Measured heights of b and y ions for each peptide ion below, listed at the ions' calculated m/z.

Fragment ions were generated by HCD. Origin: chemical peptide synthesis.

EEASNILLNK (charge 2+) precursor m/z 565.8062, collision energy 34
147.1128 628 y1
259.0925 416 b2
261.1557 999 y2
330.1296 49 b3
374.2398 783 y3
487.3239 892 y4
600.4079 296 y5
714.4509 317 y6
801.4828 451 y7
872.5200 486 y8

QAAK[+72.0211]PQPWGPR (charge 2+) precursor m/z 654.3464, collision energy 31
175.1190 429 y1
200.1030 163 b2
271.1401 217 b3
306.6663 11 y5++
329.1932 86 y3
397.2138 12 b7++
419.2219 61 y7++
471.2562 93 b4
515.2725 31 y4
519.2800 40 y8++
567.2905 6 b10++
612.3253 256 y5
740.3839 24 y6
793.4203 13 b7
837.4366 999 y7
979.4996 6 b8
1037.5527 136 y8
1108.5898 139 y9
1179.6270 15 y10

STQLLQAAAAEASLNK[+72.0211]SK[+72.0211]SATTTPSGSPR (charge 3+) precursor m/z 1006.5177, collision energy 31
175.1190 74 y1
180.1055 20 y3++
189.0870 8 b2
252.1323 15 y5++
272.1717 289 y2
300.6586 9 y6++
317.1456 182 b3
351.1825 28 y7++
359.2037 100 y3
416.2252 83 y4
430.2296 273 b4
452.2302 74 y9++
503.2572 87 y5
543.3137 197 b5
600.3100 999 y6
671.3723 78 b6
701.3577 434 y7
742.4094 177 b7
802.4053 176 y8
813.4465 285 b8
831.9183 40 y15++
835.4414 106 b16++
884.4836 167 b9
903.4531 457 y9
931.9763 26 y17++
955.5208 102 b10
974.4902 439 y10
1061.5222 517 y11
1067.5348 7 y20++
1084.5634 23 b11
1155.6005 16 b12
1238.1198 65 y24++
1242.6324 132 b13
1261.6383 75 y12
1348.6703 188 y13
1355.7166 16 b14
1548.7864 19 y14
1662.8293 48 y15
1669.8755 26 b16

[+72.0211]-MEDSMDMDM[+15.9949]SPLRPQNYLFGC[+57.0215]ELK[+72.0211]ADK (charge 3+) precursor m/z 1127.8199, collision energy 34
147.1128 553 y1
262.1397 513 y2
333.1768 766 y3
533.2930 999 y4
646.3770 462 y5
775.4196 162 y6
992.4717 213 y8

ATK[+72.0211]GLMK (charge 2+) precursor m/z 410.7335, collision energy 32
147.1128 519 y1
173.0921 400 b2
272.1605 50 b5++
278.1533 324 y2
324.6911 98 y5++
373.2082 40 b3
375.2149 662 y6++
391.2374 65 y3
430.2296 79 b4
448.2588 761 y4
543.3137 72 b5
648.3749 999 y5
674.3542 24 b6
749.4226 429 y6

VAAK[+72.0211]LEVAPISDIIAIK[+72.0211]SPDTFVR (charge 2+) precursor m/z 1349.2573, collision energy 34
171.1128 92 b2
175.1190 99 y1
242.1499 75 b3
274.1874 21 y2
421.2558 52 y3
442.2660 307 b4
522.3035 446 y4
555.3501 175 b5
637.3304 12 y5
684.3926 369 b6
734.3832 298 y6
783.4611 154 b7
821.4152 471 y7
854.4982 108 b8
951.5510 19 b9
1021.5313 520 y8
1134.6154 228 y9
1205.6525 361 y10
1318.7366 186 y11
1431.8206 229 y12
1492.8622 13 b14
1546.8475 87 y13
1633.8795 159 y14
1746.9636 33 y15
1844.0164 999 y16
1915.0535 374 y17

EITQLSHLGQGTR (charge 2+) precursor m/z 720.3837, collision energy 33
175.1190 429 y1
243.1339 200 b2
276.1666 38 y2
333.1881 101 y3
344.1816 63 b3
384.7092 55 y7++
428.2252 32 y8++
461.2467 35 y4
472.2402 93 b4
484.7672 57 y9++
518.2681 447 y5
548.7965 62 y10++
585.3243 63 b5
599.3204 324 y11++
631.3522 336 y6
655.8624 42 y12++
672.3563 23 b6
768.4111 373 y7
809.4152 53 b7
855.4431 999 y8
922.4993 38 b8
968.5272 519 y9
1096.5858 179 y10
1164.6007 27 b11
1197.6334 278 y11
1265.6484 58 b12